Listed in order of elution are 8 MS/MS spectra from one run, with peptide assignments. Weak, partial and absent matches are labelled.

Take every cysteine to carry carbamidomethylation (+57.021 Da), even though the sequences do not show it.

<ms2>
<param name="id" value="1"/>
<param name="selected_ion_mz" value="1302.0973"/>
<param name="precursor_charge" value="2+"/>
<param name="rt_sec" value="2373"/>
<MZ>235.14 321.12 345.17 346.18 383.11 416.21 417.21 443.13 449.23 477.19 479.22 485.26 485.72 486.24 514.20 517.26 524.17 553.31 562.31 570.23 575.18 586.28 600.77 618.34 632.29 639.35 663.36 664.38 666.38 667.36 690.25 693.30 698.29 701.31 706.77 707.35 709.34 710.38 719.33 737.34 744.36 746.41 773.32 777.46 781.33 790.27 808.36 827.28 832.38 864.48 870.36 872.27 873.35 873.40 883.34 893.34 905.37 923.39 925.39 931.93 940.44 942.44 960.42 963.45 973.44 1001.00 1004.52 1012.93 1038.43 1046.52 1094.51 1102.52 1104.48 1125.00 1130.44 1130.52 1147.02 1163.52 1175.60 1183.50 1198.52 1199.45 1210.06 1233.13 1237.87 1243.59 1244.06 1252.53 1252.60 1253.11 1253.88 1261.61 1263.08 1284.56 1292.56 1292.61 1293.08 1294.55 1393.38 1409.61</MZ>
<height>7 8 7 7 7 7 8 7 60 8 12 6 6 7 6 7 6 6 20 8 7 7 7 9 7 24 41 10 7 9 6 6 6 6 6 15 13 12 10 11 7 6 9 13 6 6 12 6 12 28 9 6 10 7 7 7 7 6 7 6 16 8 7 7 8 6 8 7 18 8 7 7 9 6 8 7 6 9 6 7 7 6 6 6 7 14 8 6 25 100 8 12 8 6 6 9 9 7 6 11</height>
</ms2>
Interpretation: VLSRNS(ph)ADDEELTNDSLTLSQSK with an M+1 precursor
Conf.: possible
Could also be: VLS(ph)RNSADDEELTNDSLTLSQSK with an M+1 precursor - possible
Too few site-determining ions to place the modification firmly.
Organism: Homo sapiens
Explained peaks (best match):
1253.11	precursor-H3PO4++ iso1
449.23	y4+
663.36	y6+
1252.60	precursor-H3PO4++
639.35	b6-H3PO4+
562.31	y5+
1038.43	b9+
940.44	b9-H3PO4+
709.34	a6+
808.36	b7+
710.38	b7-H3PO4+
737.34	b6+
1409.61	b12+
719.33	b6-H2O+
870.36	b15++
1292.61	precursor-H2O++
1293.08	precursor-NH3++
1198.52	b11-H3PO4+
905.37	b16-NH3++
345.17	y3-NH3+
923.39	b8+
1175.60	y11-H2O+
553.31	b5-NH3+

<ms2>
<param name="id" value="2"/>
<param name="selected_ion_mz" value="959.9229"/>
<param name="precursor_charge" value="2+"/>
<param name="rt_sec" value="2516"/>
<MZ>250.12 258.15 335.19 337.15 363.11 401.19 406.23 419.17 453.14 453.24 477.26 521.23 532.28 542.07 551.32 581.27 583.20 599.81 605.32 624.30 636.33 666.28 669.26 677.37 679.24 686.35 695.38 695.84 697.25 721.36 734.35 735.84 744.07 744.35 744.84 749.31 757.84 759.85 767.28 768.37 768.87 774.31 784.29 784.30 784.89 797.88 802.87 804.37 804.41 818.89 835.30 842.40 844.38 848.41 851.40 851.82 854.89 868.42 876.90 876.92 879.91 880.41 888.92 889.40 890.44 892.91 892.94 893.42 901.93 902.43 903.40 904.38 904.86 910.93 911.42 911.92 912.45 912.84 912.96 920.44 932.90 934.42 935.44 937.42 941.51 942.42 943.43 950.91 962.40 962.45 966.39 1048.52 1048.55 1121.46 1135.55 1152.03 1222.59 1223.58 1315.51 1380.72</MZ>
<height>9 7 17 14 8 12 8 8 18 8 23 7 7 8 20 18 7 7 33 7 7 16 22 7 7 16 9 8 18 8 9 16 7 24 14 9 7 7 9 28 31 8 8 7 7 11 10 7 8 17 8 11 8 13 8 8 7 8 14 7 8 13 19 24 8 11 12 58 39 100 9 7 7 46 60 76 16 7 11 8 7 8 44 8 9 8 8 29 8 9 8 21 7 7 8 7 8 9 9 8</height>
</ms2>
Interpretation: SPTS(ph)PFSSLSQDQAATSK
Conf.: probable
Could also be: S(ph)PTSPFSSLSQDQAATSK - unlikely
Too few site-determining ions to place the modification firmly.
Mods: phosphorylation on S4
Molecular formula: C77H124N21O34P
Bond coverage: 10 of 17
Organism: Homo sapiens
Explained peaks (best match):
910.93	precursor-H3PO4++
935.44	y9+
605.32	y6+
768.87	y15-H3PO4++ iso1
950.91	precursor-H2O++
768.37	y15-H3PO4++
477.26	y5+
669.26	a6+
1048.52	y10+
453.14	b4+
697.25	b6+
818.89	y16-H3PO4++
335.19	y3+
848.41	y8+
1223.58	y12+ iso1
1135.55	y11+
784.29	b7+
406.23	y4+
1222.59	y12+
966.39	b9-H2O+
532.28	int PFSSL
258.15	a3+
679.24	b6-H2O+

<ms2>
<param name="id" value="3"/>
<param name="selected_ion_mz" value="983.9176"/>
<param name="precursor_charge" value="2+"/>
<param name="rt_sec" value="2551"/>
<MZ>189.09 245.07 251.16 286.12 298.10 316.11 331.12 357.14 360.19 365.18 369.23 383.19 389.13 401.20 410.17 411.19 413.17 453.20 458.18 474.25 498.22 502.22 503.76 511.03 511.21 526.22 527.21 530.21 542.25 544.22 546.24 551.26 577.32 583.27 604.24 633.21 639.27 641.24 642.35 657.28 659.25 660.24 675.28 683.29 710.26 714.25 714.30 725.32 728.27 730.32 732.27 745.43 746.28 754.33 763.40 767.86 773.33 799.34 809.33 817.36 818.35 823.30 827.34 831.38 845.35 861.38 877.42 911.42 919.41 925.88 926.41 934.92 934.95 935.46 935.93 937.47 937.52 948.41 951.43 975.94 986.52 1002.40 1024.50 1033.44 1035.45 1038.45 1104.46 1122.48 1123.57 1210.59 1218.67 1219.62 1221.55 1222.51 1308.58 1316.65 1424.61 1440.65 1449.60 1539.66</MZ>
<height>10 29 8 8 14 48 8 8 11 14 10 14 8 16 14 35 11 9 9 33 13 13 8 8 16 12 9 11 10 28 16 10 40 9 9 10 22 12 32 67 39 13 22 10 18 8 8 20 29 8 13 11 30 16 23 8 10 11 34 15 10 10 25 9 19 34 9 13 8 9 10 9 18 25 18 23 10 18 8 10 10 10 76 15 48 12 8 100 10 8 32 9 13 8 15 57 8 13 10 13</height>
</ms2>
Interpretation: EDALDDSVSSSSVHAS(ph)PLA
Conf.: confident
Mods: phosphorylation on S16
Molecular formula: C77H124N21O37P
Bond coverage: 10 of 18
Explained peaks:
1122.48	y11+
1024.50	y11-H3PO4+
657.28	y6-H2O+
1035.45	y10+
316.11	b3+
659.25	b6+
411.19	b4-H2O+
861.38	y8+
746.28	b7+
728.27	b7-H2O+
245.07	b2+
544.22	b5+
827.34	b8-H2O+
763.40	y8-H3PO4+
937.47	y10-H3PO4+
675.28	y6+
845.35	b8+
948.41	y9+
1308.58	y13+
817.36	y16-H2O++
298.10	b3-H2O+
1440.65	y15-H3PO4+
1221.55	y12+
641.24	b6-H2O+
526.22	b5-H2O+
1123.57	y12-H3PO4+
934.92	precursor-H3PO4++
1104.46	y11-H2O+
1210.59	y13-H3PO4+

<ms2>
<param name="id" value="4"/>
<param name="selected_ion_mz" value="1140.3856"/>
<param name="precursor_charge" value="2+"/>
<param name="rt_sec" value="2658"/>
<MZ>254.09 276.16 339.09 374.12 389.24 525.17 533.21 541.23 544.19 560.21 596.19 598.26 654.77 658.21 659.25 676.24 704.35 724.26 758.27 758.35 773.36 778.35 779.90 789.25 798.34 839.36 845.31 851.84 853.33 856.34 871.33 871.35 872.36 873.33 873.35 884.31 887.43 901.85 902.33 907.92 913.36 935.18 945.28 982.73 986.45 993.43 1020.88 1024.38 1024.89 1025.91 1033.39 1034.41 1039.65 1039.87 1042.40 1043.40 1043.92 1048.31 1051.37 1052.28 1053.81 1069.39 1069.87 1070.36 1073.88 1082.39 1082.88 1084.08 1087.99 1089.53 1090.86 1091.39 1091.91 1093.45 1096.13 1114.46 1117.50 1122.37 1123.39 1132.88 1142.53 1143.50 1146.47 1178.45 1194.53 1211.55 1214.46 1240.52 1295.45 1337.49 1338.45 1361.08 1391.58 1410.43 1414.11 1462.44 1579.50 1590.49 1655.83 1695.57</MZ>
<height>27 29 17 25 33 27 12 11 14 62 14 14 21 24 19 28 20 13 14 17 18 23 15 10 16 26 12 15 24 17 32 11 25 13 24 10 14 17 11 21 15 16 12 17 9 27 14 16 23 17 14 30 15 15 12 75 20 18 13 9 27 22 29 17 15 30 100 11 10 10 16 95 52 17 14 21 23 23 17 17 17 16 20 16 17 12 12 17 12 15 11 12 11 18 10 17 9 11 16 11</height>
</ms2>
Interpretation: DSGNWDT(ph)SGS(ph)ELS(ph)EGELEK
Conf.: possible
Could also be: DSGNWDTS(ph)GS(ph)ELS(ph)EGELEK - possible
Too few site-determining ions to place the modification firmly.
Organism: Homo sapiens
Explained peaks (best match):
1082.88	y18++
1091.39	precursor-H3PO4++
560.21	b5+
389.24	y3+
276.16	y2+
374.12	b4+
658.21	b6-NH3+
853.33	y7-H2O+
704.35	y6+
773.36	y7-H3PO4+
1337.49	y11+
1073.88	y18-H2O++
758.27	b7-H3PO4+
845.31	b8-H3PO4+
871.35	y7+
902.33	b9-H3PO4+

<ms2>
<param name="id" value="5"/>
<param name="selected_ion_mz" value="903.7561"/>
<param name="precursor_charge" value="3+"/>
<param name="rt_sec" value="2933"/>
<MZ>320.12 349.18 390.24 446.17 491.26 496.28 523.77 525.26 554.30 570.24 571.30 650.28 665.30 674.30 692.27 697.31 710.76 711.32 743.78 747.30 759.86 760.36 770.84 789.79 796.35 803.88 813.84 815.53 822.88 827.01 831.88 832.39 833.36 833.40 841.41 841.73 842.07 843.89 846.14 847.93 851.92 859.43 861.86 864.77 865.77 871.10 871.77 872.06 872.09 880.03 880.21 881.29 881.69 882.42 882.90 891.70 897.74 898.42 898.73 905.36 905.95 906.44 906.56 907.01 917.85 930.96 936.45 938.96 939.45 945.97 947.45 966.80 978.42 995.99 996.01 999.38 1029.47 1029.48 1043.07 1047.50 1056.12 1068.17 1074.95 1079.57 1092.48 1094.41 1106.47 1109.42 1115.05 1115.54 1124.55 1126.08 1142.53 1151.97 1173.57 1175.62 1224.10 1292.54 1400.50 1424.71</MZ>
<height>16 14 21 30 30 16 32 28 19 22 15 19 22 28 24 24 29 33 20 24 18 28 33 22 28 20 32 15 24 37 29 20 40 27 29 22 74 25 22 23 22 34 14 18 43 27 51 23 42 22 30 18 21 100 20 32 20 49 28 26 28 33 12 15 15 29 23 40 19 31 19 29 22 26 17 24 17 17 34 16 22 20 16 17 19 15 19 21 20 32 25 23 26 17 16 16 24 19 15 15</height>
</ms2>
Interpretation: no confident match

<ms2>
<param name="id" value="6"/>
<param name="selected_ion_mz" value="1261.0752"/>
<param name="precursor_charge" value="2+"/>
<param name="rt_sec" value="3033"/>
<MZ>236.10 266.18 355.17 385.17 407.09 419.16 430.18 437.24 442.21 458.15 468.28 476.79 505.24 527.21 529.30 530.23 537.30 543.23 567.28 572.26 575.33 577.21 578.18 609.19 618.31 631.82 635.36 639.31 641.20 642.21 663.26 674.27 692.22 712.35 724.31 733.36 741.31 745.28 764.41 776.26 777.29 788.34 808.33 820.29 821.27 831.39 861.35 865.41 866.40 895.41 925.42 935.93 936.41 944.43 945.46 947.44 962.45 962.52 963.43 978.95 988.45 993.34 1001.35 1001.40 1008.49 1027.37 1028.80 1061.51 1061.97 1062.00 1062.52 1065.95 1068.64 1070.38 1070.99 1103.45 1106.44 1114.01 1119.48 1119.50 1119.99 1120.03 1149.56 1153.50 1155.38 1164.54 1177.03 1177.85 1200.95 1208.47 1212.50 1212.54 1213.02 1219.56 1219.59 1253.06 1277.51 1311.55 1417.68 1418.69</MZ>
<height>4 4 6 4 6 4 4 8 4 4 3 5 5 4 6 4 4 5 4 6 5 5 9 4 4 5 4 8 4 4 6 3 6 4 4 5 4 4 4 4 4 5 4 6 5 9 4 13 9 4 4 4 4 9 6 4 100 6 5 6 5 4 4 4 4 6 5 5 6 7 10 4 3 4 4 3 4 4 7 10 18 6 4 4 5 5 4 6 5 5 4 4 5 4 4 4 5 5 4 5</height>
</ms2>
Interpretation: GLIPSS(ph)PQN(deam)EPTASVPPESDVYR
Conf.: likely
Could also be: GLIPSS(ph)PQ(deam)NEPTASVPPESDVYR - unlikely; GLIPSS(ph)PQNEPTASVPPESDVYR with an M+1 precursor - unlikely
The extra dalton could be deamidation or an isotope peak.
Organism: Homo sapiens
Explained peaks (best match):
962.45	y8+
865.41	y7+
944.43	y8-H2O+
831.39	y15++
639.31	y5+
437.24	y3+
1119.48	y20++
692.22	int PSS(ph)PQN(deam)
1061.97	y19-H2O++
1061.51	y9+
1418.69	y13+ iso1
1417.68	y13+
1219.59	y11+
895.41	y16++
537.30	b6-H3PO4+
468.28	b5+

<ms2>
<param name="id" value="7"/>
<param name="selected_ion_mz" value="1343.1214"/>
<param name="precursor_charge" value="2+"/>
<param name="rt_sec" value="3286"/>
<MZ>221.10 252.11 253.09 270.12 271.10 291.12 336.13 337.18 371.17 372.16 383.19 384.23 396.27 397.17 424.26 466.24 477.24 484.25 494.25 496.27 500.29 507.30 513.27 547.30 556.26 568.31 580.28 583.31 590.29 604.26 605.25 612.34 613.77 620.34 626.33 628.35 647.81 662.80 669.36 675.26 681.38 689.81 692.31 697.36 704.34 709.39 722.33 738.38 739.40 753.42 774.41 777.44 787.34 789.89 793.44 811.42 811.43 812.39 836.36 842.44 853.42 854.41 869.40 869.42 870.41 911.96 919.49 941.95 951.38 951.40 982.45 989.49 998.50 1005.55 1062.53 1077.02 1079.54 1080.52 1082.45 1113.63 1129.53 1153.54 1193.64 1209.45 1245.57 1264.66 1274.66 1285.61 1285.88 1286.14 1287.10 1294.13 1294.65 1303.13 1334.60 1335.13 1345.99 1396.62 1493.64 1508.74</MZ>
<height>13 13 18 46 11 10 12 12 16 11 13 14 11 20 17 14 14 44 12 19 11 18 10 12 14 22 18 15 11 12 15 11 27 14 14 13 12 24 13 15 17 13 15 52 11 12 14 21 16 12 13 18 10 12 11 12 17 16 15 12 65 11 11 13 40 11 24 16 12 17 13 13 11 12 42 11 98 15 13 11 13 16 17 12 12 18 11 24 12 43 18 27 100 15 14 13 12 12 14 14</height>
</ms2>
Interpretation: RGPLTSGS(ph)DEENVALPLGDNVLTHN
Conf.: probable
Mods: phosphorylation on S8
Molecular formula: C109H178N33O44P
Bond coverage: 15 of 24
Organism: Homo sapiens
Explained peaks:
1079.54	y10+
853.42	b9-H3PO4+
697.36	y6+
270.12	y2+
484.25	y4+
1062.53	y10-NH3+
1294.13	precursor-H3PO4++
662.80	b13-H3PO4++
738.38	b8-H3PO4+
253.09	y2-NH3+
507.30	b5-H2O+
424.26	b4+
951.40	b9+
812.39	y7+
371.17	y3+
836.36	b8+
583.31	y5+
1493.64	b14+
466.24	y4-H2O+
1334.60	precursor-NH3++
1508.74	b15-H3PO4+
383.19	int PLGD
669.36	b7+
982.45	b10-H3PO4+
1209.45	b11+
612.34	b6+
396.27	a4+
869.40	y8+

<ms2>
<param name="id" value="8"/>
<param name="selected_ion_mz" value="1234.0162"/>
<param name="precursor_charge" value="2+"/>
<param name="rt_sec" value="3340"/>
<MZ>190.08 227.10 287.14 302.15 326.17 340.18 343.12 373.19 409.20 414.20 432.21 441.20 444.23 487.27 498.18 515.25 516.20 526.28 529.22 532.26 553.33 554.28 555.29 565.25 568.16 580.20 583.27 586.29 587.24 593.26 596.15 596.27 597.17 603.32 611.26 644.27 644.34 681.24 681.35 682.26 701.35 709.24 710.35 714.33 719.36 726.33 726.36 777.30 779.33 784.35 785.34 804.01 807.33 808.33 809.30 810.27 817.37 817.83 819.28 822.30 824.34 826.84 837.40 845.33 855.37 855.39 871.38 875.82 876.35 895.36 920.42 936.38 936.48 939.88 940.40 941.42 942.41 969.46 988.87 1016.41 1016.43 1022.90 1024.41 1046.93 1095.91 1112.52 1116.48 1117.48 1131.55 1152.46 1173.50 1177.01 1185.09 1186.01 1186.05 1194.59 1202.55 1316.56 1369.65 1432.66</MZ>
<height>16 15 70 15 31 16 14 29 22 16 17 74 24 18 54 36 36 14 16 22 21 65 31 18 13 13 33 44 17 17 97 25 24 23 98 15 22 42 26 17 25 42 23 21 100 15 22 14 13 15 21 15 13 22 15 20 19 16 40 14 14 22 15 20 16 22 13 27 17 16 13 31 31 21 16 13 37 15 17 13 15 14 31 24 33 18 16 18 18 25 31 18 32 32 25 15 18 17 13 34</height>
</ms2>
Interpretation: S(ph)DSPEIPFQAAAGPSDGLDASSPGN
Conf.: possible
Could also be: SDS(ph)PEIPFQAAAGPSDGLDASSPGN - unlikely
Too few site-determining ions to place the modification firmly.
Organism: Homo sapiens
Explained peaks (best match):
611.26	b6-H3PO4+
596.15	b5+
287.14	y3+
498.18	b5-H3PO4+
709.24	b6+
1173.50	y13+
1152.46	b10+
855.39	b8-H3PO4+
817.37	y9+
1117.48	y12+ iso1
1116.48	y12+
190.08	y2+

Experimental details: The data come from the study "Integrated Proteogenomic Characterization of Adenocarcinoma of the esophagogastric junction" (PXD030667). Sample source (organism): Homo sapiens. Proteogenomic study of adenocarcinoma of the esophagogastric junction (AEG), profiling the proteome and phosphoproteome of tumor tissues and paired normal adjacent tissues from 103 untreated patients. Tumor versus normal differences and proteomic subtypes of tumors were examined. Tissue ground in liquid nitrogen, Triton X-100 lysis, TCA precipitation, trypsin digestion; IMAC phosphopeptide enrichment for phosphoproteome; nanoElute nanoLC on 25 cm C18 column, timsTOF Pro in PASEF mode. Protein cleavage by trypsin.